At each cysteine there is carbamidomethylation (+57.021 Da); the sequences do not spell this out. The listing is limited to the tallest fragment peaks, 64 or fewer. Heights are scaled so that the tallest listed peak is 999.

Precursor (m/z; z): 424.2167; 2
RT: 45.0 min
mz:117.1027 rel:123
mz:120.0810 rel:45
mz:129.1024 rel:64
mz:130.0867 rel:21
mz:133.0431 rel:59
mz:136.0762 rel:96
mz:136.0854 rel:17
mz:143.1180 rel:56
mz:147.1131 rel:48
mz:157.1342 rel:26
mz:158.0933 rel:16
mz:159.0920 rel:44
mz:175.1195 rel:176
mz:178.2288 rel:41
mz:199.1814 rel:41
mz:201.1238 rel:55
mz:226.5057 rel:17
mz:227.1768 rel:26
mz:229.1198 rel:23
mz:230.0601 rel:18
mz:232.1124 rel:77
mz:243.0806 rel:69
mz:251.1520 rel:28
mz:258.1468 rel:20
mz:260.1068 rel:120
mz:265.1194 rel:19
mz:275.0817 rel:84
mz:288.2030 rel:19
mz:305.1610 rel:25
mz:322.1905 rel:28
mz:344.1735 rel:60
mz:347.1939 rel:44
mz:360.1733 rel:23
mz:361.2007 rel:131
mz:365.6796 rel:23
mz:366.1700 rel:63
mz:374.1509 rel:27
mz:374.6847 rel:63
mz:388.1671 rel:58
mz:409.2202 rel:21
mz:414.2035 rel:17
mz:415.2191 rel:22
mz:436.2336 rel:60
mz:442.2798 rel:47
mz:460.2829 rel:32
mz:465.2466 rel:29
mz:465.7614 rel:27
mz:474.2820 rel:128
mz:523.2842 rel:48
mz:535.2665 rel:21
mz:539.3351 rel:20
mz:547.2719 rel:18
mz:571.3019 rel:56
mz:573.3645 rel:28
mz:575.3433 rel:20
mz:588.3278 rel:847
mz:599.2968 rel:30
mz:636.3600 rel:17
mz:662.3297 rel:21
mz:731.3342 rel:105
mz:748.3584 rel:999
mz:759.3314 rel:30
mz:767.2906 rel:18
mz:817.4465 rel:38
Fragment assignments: {"748.3584": "y6+", "588.3278": "y5+", "175.1195": "y1+", "474.2820": "y3+", "260.1068": "b2+", "731.3342": "y6-NH3+", "275.0817": "int(CGG)", "232.1124": "a2+", "374.6847": "y6++", "366.1700": "y6-NH3++", "133.0431": "imm. C(cam)", "571.3019": "y5-NH3+", "159.0920": "imm. W", "374.1509": "b4+", "288.2030": "y2+", "158.0933": "y1-NH3+"}
Possible sequences:
1. VCGGWLR (near certain, 99%)
Modified residues: only the fixed ones; Precursor mass error: +2.1 ppm; Matched intensity: 61%; Bond coverage: 5 of 6; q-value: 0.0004

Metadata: Proteins were digested with trypsin. Instrument = Orbitrap Fusion Lumos; fragmentation = HCD.